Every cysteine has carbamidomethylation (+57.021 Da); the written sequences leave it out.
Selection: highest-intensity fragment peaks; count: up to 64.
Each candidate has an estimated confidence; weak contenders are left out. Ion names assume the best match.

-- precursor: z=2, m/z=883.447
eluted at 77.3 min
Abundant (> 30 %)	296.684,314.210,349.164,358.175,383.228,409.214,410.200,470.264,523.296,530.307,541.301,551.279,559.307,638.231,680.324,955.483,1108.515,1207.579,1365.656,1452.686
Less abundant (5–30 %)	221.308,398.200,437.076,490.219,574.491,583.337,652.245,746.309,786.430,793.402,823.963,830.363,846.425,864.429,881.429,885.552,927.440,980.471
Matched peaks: 409.214 (y3 +DFK), 551.279 (y5 +AA), 680.324 (y6 +E), 793.402 (y7 +L), 1108.515 (y10 +EDA), 1207.579 (y11 +V), 1365.656 (y13 +SA), 1452.686 (y14 +S), 314.210 (b3 +SLI), 559.307 (b6 +SSA), 846.425 (y8-H2O), 383.228 (b4-H2O), 470.264 (b5-H2O), 541.301 (b6-H2O), 955.483 (b10-H2O)
Peptide matches:
1. SLISSAVEDALEAADFK | 99%
Modifications: none
Molecular formula: C77H124N18O29
Calculated monoisotopic mass: 1764.8782 Da
Order not shown by the fragments: S1-I3, S5-A6, E8-A10, D15-K17

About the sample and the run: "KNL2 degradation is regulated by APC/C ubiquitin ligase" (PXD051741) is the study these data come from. Species of origin: Arabidopsis thaliana. Experimental condition: extract: IgG bead affinity purification, in-gel tryptic digest. The sample was digested using trypsin. Data were collected on maXis.